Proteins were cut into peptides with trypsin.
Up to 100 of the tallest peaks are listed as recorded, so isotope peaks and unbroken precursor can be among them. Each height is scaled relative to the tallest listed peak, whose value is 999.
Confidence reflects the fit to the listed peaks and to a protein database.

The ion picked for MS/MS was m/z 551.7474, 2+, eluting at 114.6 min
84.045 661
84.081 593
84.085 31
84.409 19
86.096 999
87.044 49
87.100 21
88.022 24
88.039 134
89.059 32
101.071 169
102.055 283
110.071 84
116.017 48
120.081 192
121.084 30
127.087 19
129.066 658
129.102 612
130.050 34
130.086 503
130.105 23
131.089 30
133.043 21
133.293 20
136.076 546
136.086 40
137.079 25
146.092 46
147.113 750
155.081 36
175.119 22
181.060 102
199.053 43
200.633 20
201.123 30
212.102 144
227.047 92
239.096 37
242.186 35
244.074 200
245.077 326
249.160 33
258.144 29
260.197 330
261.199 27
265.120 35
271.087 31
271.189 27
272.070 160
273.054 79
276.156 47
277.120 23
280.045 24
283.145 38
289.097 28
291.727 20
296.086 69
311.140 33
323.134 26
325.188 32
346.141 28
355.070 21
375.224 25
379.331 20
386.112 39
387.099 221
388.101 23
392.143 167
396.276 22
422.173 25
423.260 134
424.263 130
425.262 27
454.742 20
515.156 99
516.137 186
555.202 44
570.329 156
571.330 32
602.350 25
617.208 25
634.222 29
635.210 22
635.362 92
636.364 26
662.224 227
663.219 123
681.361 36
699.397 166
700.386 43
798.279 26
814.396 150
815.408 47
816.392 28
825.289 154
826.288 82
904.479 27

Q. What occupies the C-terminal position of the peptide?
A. Lysine (K)

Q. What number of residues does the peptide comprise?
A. The peptide has 8 residues.

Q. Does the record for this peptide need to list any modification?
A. Yes, report carbamidomethylation on C2.

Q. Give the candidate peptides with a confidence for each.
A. QC[Carbamidomethyl]DEFYIK
Certainty: 0.99
Alternative assignments: n/a

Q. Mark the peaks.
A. 147.113 [y1], 260.197 [y2], 423.260 [y3], 570.329 [y4], 814.396 [y6], 289.097 [b2], 129.102 [y1-H2O], 130.086 [y1-NH3], 242.186 [y2-H2O], 681.361 [y5-H2O], 271.087 [b2-H2O], 272.070 [b2-NH3], 386.112 [b3-H2O], 387.099 [b3-NH3], 515.156 [b4-H2O], 516.137 [b4-NH3], 662.224 [b5-H2O], 825.289 [b6-H2O], 101.071 [a1], 245.077 [int(DE)], 277.120 [int(EF)], 283.145 [int(FY-CO)], 311.140 [int(FY)], 392.143 [int(DEF)], 84.045 [immonium E-H2O], 84.081 [immonium K-NH3], 86.096 [immonium L/I], 88.039 [immonium D], 102.055 [immonium E], 120.081 [immonium F], 133.043 [immonium C(cam)], 136.076 [immonium Y], 87.100 [immonium L/I+i], 121.084 [immonium F+i], 130.105 [y1-H2O+i], 131.089 [y1-NH3+i], 137.079 [immonium Y+i], 261.199 [y2+i], 388.101 [b3-NH3+i], 571.330 [y4+i], 826.288 [b6-H2O+i]

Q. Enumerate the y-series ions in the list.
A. y1, y2, y3, y4 and y6.

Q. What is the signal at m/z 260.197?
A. Ion y2 is the peak at m/z 260.197: the last 2 residues (IK), charge 1+.